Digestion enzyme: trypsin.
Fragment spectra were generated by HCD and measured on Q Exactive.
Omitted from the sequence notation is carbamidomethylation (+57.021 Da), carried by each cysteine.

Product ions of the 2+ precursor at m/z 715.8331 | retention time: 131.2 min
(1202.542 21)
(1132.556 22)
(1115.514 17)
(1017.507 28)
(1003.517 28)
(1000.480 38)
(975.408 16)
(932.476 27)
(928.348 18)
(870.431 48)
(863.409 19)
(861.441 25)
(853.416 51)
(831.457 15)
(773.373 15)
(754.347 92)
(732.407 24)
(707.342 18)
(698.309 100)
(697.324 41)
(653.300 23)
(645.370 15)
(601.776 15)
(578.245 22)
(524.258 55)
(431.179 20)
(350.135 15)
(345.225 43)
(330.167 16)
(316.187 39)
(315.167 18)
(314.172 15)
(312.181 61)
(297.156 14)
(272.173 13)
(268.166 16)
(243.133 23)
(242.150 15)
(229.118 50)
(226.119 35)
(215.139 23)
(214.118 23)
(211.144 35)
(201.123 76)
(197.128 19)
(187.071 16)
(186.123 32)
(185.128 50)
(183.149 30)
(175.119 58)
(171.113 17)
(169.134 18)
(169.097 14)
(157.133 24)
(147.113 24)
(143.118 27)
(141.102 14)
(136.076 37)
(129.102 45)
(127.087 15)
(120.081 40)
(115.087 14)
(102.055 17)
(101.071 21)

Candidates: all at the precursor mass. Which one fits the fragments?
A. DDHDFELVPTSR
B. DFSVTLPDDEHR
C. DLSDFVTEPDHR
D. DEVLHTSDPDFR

Pick C, DLSDFVTEPDHR. The b and y ion matches total 1 for A, 3 for B, 13 for C and 1 for D.

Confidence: confident, 99%
Fragment annotation: y1 at 175.12; y2 at 312.18; y4 at 524.26; y5 at 653.30; y6 at 754.35; y7 at 853.42; y8 at 1000.48; y9 at 1115.51; y10 at 1202.54; y10^2+ at 601.78; b2 at 229.12; b4 at 431.18; b5 at 578.25; a2 at 201.12; int VTE at 330.17; int SDF at 350.14; imm. E at 102.06; imm. F at 120.08